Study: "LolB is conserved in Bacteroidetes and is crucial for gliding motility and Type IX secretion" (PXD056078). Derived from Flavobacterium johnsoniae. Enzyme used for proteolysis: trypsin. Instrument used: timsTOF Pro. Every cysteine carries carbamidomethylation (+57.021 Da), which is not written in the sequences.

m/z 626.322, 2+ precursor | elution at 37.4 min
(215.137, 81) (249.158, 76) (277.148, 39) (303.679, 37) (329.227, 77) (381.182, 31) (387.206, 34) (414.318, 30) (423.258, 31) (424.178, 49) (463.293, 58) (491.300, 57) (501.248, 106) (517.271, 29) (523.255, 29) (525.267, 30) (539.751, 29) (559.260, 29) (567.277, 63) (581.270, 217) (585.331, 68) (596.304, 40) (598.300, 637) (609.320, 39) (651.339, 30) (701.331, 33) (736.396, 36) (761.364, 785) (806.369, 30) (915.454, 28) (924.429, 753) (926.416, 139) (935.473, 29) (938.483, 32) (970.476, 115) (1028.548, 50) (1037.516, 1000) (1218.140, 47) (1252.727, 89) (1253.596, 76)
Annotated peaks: y3 +YYR (501.248) | y4 +P (598.300) | y5 +Y (761.364) | y5++ (381.182) | y6 +Y (924.429) | y7 +L (1037.516) | b2 +TI (215.137) | y4-NH3 (581.270)
Shortlist:
#1 TILYYPYYR [firm, 99%]
Modifications: none
Theoretical neutral mass: 1250.6336 Da